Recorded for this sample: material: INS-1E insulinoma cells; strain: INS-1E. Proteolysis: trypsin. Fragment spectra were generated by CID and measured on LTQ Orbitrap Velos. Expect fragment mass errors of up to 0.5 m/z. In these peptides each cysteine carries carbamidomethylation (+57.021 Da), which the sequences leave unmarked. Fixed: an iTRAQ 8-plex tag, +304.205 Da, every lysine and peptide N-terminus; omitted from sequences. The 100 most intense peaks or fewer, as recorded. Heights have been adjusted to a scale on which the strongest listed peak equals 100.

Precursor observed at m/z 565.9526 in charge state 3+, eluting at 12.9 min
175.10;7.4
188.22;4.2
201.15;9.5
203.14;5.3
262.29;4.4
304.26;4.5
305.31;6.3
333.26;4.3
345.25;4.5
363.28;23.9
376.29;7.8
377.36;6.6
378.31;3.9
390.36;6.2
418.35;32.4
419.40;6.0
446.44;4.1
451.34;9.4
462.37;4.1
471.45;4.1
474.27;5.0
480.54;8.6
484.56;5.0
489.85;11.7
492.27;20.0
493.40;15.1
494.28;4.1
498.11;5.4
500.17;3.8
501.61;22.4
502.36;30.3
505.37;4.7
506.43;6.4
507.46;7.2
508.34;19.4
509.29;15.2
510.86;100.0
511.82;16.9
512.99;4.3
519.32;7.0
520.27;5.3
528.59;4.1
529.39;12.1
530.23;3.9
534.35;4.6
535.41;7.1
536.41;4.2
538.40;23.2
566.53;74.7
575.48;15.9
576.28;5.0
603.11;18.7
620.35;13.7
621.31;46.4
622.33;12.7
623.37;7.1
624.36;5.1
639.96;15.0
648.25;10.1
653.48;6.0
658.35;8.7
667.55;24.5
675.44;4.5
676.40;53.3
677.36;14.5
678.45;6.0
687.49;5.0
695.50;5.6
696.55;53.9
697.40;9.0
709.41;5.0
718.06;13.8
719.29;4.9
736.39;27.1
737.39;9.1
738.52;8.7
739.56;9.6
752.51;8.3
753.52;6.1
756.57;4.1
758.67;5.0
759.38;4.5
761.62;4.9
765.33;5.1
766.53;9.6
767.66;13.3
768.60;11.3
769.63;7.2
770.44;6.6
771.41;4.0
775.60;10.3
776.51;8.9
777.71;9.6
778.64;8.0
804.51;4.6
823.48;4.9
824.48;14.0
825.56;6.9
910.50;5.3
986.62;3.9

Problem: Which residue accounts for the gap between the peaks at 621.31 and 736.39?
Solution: The distance between the peaks is 115.08, which fits the residue mass of aspartate (D), 115.03.

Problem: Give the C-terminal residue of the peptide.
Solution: That is arginine (R).

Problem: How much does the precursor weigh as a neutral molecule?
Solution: That works out to 1694.836 Da: (m/z − 1.00728) × 3.

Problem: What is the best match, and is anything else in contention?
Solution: LEEQRDEETSR (very strong)

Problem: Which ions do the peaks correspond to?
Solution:
510.86 → y8++
676.40 → b3+
621.31 → y5+
418.35 → b1+
736.39 → y6+
667.55 → b8++
363.28 → y3+
538.40 → b6++
492.27 → y4+
603.11 → b7++
575.48 → y9++
639.96 → y10++
677.36 → b3+ 13C
718.06 → b9++
622.33 → y5+ 13C
529.39 → b2-H2O+ or b6-H2O++
737.39 → y6+ 13C
658.35 → b8-H2O++ or b3-H2O+
752.51 → b10-H2O++
175.10 → y1+
390.36 → a1+
419.40 → b1+ 13C
474.27 → y4-H2O+
804.51 → b4+
345.25 → y3-H2O+

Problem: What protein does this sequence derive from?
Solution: Unconventional myosin-XVIIIa (Myo18a, D3ZFD0, Rattus norvegicus), residues 1170 to 1180.

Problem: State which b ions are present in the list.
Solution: b1, b3, b4, b6, b7, b8 and b9.

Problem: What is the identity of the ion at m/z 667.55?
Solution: Identity of m/z 667.55: b8++ - the first 8 residues (LEEQRDEE), charge 2+.

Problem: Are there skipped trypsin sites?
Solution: 1, after R5.